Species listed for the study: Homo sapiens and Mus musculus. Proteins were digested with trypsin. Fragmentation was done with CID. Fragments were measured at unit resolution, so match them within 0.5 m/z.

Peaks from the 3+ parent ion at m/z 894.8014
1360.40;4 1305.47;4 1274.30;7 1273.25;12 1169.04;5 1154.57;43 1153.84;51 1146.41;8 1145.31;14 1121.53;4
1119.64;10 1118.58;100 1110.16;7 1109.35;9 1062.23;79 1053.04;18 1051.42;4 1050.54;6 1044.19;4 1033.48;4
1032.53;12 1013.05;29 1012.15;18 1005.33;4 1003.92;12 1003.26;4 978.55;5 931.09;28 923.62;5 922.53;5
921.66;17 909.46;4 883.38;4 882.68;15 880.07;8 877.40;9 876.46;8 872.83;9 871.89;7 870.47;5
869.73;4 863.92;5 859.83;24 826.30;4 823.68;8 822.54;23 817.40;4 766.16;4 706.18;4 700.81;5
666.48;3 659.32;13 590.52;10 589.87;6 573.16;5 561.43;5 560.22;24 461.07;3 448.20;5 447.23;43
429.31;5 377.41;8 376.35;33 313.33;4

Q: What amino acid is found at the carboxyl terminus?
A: K, that is, lysine.

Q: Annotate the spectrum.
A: [(1118.58, "b20++"), (1062.23, "b19++"), (1153.84, "b21++"), (447.23, "y2"), (376.35, "y1"), (931.09, "b17++"), (560.22, "y3"), (822.54, "y5"), (1053.04, "b19-H2O++"), (921.66, "y6"), (1145.31, "b21-H2O++ or b9"), (659.32, "y4"), (1032.53, "b8"), (1003.92, "b18-H2O++ or b18-NH3++"), (590.52, "b4"), (872.83, "b16-H2O++ or b16-NH3++"), (823.68, "y5 iso1"), (377.41, "y1 iso1"), (1050.54, "y7"), (429.31, "y2-H2O"), (922.53, "y6 iso1"), (448.20, "y2 iso1"), (1051.42, "y7 iso1"), (1033.48, "b8 iso1")]

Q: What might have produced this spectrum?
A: (+229.16)-GSSEPDTEIQSGGGTEVYVLAK(+229.16)
Probability correct: 99%

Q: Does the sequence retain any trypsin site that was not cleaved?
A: Missed cleavages: none.

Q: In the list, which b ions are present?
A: b4, b8, b17, b19, b20 and b21.

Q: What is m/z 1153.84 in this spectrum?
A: The peak at m/z 1153.84 is b21++: the first 21 residues (GSSEPDTEIQSGGGTEVYVLA), charge 2+.